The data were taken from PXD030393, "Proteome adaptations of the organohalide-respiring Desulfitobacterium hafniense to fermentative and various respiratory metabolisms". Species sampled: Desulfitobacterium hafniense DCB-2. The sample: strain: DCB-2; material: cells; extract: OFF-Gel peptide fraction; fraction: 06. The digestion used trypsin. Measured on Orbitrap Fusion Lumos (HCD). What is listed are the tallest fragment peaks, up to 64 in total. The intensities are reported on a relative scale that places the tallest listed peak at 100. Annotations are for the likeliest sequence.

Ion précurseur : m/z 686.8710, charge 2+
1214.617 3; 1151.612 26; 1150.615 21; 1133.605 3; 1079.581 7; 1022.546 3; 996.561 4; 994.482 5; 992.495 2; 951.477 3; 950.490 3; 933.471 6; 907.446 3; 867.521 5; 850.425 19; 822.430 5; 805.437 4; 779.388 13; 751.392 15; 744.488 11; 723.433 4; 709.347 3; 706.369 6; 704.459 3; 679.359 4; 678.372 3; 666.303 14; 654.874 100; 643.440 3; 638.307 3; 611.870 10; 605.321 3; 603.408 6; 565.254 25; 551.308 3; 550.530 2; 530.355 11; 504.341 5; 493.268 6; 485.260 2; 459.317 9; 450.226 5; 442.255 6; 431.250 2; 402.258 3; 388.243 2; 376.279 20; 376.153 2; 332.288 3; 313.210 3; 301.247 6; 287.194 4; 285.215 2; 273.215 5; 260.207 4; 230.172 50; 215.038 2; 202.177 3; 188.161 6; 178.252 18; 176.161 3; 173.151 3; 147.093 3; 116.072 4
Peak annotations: [(376.279, "y1"), (287.194, "b1"), (450.226, "b2"), (565.254, "b3"), (666.303, "b4"), (779.388, "b5"), (850.425, "b6"), (459.317, "y2-CH4SO"), (530.355, "y3-CH4SO"), (643.440, "y4-CH4SO"), (744.488, "y5-CH4SO"), (1022.546, "y7-CH4SO"), (638.307, "a4"), (751.392, "a5"), (822.430, "a6"), (654.874, "precursor-CH4SO(2+)"), (230.172, "cleaved tag")]
Assignment: (+229.16)-GM(+31.99)DTLAM(+15.99)K(+229.16) (prob. 0.90)
Elemental formula: C51[13C]8H103N11[15N]2O19S2; Mass error: +9.5 ppm; Share of listed intensity explained: 56%; Cleavages seen: 7 of 7; From protein: Serine hydroxymethyltransferase (glyA, B8FZ69); Residues: 371-378; Organism: Desulfitobacterium hafniense; Measured neutral mass: 1371.727 Da; Order not fixed by the main ion series: none